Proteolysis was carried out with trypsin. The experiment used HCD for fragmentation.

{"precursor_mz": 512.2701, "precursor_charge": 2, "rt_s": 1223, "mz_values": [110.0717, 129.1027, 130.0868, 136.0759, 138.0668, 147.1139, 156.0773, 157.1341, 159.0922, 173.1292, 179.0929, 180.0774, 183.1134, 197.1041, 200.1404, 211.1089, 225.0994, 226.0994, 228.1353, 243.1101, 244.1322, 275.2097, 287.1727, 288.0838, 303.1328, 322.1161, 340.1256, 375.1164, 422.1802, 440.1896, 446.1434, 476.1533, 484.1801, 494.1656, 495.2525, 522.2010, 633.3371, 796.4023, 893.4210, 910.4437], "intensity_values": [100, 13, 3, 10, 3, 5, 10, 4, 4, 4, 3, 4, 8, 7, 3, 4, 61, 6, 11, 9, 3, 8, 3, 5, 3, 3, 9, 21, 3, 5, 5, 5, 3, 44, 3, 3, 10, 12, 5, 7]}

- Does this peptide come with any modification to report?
  Modifications to report: none.

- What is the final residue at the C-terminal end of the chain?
  Lysine, symbol K.

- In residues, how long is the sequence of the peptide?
  8 amino acid residues.

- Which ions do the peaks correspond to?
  [(147.11, "y1"), (275.21, "y2"), (633.34, "y5"), (796.40, "y6"), (910.44, "y7"), (228.14, "b2"), (129.10, "y1-18"), (130.09, "y1-17"), (893.42, "y7-17"), (211.11, "b2-17"), (200.14, "a2"), (136.08, "imm Y"), (159.09, "imm W")]

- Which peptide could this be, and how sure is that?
  1. LNYGWDKK, probability 0.99